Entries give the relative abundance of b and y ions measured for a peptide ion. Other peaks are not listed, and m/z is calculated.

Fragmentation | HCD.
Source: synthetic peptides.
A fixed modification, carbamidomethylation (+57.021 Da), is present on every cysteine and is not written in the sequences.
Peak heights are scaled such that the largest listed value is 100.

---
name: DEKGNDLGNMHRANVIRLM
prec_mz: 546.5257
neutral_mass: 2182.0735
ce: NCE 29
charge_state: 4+
mz_values: [150.058, 245.077, 263.142, 266.667, 272.622, 330.135, 370.550, 386.677, 414.230, 415.188, 419.243, 430.193, 452.245, 456.542, 471.252, 472.209, 480.221, 486.792, 508.947, 532.328, 544.236, 551.258, 555.322, 585.303, 588.953, 604.310, 606.259, 620.842, 631.396, 640.987, 647.009, 659.263, 677.863, 690.023, 706.374, 745.439, 762.916, 772.347, 776.850, 816.476, 820.430, 829.369, 905.962, 943.412]
intensity_values: [5, 9, 1, 1, 1, 18, 6, 2, 9, 7, 2, 2, 12, 1, 25, 1, 2, 11, 44, 6, 7, 2, 55, 6, 1, 30, 1, 28, 2, 2, 32, 70, 36, 1, 100, 2, 5, 3, 1, 1, 2, 3, 2, 3]
annotation: ["y1+", "b2+", "y2+", "y4++", "b5++", "b6++", "y9+++", "b7++", "y10+++", "b8++", "y3+", "b4+", "y11+++", "b12+++", "y12+++", "b9++", "b13+++", "y8++", "y13+++", "y4+", "b5+", "b15+++", "y9++", "y15+++", "b16+++", "y16+++", "b11++", "y10++", "y5+", "b17+++", "y17+++", "b6+", "y11++", "y18+++", "y12++", "y6+", "y13++", "b7+", "b14++", "y7+", "y14++", "b8+", "y16++", "b9+"]

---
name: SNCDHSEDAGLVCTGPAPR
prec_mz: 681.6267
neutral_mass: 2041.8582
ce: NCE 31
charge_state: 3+
mz_values: [175.119, 220.634, 272.172, 343.209, 379.684, 440.262, 497.283, 537.183, 593.725, 598.331, 614.199, 701.231, 715.341, 758.361, 830.273, 857.430, 945.300, 970.514, 1016.337, 1027.535, 1073.359, 1186.443, 1285.511]
intensity_values: [10, 3, 14, 4, 5, 36, 59, 10, 7, 57, 4, 4, 2, 100, 3, 36, 7, 4, 10, 5, 59, 38, 12]
annotation: ["y1+", "y4++", "y2+", "y3+", "y7++", "y4+", "y5+", "b10++", "b11++", "y6+", "b5+", "b6+", "y14++", "y7+", "b7+", "y8+", "b8+", "y9+", "b9+", "y10+", "b10+", "b11+", "b12+"]

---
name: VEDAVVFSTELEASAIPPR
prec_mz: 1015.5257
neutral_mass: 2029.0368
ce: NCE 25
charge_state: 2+
mz_values: [175.119, 369.224, 415.182, 514.251, 613.319, 640.378, 760.388, 840.457, 1082.584, 1183.632, 1270.664, 1417.732, 1516.801, 1661.827]
intensity_values: [5, 100, 17, 18, 12, 5, 4, 4, 9, 12, 23, 33, 23, 4]
annotation: ["y1+", "y3+", "b4+", "b5+", "b6+", "y6+", "b7+", "y8+", "y10+", "y11+", "y12+", "y13+", "y14+", "b16+"]